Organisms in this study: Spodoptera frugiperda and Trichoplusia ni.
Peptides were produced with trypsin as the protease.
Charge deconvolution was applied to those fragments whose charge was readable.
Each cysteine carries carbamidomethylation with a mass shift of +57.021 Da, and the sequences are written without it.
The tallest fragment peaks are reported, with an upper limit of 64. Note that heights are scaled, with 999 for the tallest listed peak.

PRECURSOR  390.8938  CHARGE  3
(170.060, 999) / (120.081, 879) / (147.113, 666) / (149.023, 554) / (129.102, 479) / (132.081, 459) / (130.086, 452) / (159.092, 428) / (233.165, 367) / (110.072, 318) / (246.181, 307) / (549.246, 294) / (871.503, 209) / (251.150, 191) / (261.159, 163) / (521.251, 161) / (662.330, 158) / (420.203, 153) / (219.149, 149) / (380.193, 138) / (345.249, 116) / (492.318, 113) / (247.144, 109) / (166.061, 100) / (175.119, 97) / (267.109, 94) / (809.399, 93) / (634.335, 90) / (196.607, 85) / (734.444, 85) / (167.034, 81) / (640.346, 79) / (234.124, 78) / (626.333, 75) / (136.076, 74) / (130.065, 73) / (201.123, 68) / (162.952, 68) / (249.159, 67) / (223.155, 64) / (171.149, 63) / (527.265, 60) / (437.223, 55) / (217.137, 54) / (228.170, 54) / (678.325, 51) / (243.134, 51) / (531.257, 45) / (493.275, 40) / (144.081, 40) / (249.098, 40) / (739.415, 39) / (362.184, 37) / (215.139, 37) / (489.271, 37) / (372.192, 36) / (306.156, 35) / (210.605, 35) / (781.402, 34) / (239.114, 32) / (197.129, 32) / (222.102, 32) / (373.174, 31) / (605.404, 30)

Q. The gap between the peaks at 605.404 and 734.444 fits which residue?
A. Gap 129.040: glutamate (E), residue mass 129.043.

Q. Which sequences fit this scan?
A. WLHELFVVK (0.99)

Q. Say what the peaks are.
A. [(120.081, "imm(F)"), (147.113, "y1+"), (129.102, "y1-H2O+"), (130.086, "y1-NH3+"), (159.092, "imm(W)"), (110.072, "imm(H)"), (246.181, "y2+"), (871.503, "y7+"), (380.193, "internal-LHE"), (345.249, "y3+"), (492.318, "y4+"), (734.444, "y6+"), (527.265, "internal-HELF"), (228.170, "y2-H2O+"), (493.275, "internal-LHEL"), (362.184, "internal-LHE-H2O"), (489.271, "internal-ELFV"), (605.404, "y5+")]